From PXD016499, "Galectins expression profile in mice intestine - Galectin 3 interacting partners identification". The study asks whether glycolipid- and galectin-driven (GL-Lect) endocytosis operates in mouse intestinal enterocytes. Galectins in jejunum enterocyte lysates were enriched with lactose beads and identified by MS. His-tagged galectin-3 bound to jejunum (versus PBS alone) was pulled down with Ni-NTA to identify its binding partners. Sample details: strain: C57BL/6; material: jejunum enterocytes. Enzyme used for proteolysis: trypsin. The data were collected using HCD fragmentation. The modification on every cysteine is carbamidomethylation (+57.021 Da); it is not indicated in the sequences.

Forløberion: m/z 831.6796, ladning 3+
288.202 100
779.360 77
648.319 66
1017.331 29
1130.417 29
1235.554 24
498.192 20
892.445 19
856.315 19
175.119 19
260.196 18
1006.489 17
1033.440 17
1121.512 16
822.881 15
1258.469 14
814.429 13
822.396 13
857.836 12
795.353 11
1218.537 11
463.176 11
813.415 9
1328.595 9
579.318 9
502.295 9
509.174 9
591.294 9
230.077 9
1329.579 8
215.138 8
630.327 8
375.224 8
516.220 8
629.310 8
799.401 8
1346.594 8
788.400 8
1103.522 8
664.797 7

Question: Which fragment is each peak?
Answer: 260.196 [y2 +LK]; 375.224 [y3 +D]; 591.294 [y5 +SE]; 648.319 [y6 +G]; 779.360 [y7 +M]; 892.445 [y8 +L]; 1006.489 [y9 +N]; 1121.512 [y10 +D]; 1235.554 [y11 +N]; 498.192 [b5]; 1017.331 [b9]; 509.174 [b9²⁺]; 1130.417 [b10 +L]; 1258.469 [b11 +Q]; 857.836 [b15²⁺]; 1218.537 [y11-NH3]; 1346.594 [y12-NH3]; 230.077 [int ND]; 516.220 [int CLQN]

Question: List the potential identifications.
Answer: DGTSHPN[Deamidated]M[Oxidation]CLQNDNLMGSEDLK, probability 90%; else DGTSHP[Oxidation]N[Deamidated]MCLQNDNLMGSEDLK, probability 5%